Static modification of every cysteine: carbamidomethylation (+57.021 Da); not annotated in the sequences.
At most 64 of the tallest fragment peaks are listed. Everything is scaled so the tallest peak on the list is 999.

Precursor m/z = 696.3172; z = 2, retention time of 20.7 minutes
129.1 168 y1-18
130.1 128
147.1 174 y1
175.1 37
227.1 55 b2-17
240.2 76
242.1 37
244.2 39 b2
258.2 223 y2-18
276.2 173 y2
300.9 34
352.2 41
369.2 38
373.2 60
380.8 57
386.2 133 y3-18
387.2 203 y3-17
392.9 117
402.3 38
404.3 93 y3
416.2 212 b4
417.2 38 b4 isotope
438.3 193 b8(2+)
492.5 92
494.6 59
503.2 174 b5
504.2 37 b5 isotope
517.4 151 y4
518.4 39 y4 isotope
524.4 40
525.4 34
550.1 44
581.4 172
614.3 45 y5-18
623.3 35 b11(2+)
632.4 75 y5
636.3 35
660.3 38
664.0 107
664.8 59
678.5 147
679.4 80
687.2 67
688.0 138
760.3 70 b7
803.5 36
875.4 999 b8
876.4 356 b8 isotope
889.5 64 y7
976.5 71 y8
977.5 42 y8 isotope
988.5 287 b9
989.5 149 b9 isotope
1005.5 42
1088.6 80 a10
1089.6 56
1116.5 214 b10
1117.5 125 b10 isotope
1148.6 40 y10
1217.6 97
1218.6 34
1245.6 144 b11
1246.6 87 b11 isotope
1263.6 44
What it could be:
1) SRGDSPCDIQEK (confidence 99%)
PTMs: only the fixed ones; Precursor error: +3.7 ppm; Cleavages seen: 8 of 11; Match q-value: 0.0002; Protein match: Uncharacterized protein (Tb10.26.0630, Q389K6); Species: Trypanosoma brucei; Precursor neutral mass: 1390.620 Da

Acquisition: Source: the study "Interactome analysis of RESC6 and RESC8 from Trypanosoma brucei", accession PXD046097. Sample species: Trypanosoma brucei. The sample: strain: procyclic form 29-13; material: mitochondrial extract; extract: streptavidin pulldown of biotinylated proteins; genotype: RESC8-TurboID, RESC14 RNAi. Enzymatic digestion was performed using trypsin. MS instrument: Orbitrap Fusion Lumos | fragmentation: HCD. Low-resolution MS/MS; allow 0.5 m/z on fragment masses.